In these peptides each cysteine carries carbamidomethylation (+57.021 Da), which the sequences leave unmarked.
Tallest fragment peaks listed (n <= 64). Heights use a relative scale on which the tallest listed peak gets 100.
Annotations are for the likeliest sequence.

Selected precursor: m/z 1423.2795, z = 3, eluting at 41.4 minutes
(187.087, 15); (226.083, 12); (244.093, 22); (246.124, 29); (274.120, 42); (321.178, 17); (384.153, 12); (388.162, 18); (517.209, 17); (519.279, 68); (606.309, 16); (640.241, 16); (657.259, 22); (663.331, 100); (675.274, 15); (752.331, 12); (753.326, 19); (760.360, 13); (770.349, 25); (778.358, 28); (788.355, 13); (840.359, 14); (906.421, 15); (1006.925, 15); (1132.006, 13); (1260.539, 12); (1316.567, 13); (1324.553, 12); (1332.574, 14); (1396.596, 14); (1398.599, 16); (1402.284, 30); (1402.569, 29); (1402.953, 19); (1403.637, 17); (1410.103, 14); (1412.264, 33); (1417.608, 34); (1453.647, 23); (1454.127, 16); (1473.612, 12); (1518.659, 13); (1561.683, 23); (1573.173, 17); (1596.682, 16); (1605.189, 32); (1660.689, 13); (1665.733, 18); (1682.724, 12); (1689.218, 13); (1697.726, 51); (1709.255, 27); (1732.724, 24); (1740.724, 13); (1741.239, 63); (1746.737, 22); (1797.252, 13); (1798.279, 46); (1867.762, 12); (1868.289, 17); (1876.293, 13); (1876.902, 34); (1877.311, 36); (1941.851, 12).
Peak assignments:
y(7): 663.331
y(5): 519.279
b(2): 274.120
parent-NH3^3: 1417.608
a(2): 246.124
b(7)-H2O: 770.349
b(17)-NH3: 1732.724
b(6)-H2O: 657.259
b(3): 388.162
b(4): 517.209
y(3): 321.178
y(6): 606.309
b(26)^2: 1398.599
b(6): 675.274
b(7): 788.355
y(33)^2: 1797.252
y(35)^2: 1876.293
y(8)-NH3: 760.360
y(32)^2: 1740.724
y(23)^2: 1324.553
Peptide matches:
1) SWNEGTLSGQSSESGIEEELHHESGQYQM[Oxidation]EQNGSPTSSK [probable, 90%]
Formula: C174H263N51O73S
Calculated mass: 4266.8156 Da
Precursor error: +0.3 ppm
Explained intensity: 36%
Protein: Raftlin-2 (RFTN2, Q52LD8)
Protein positions: 196-234

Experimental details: Sampled organism(s): Homo sapiens. The digestion used trypsin. The technique used to fragment the peptides was HCD.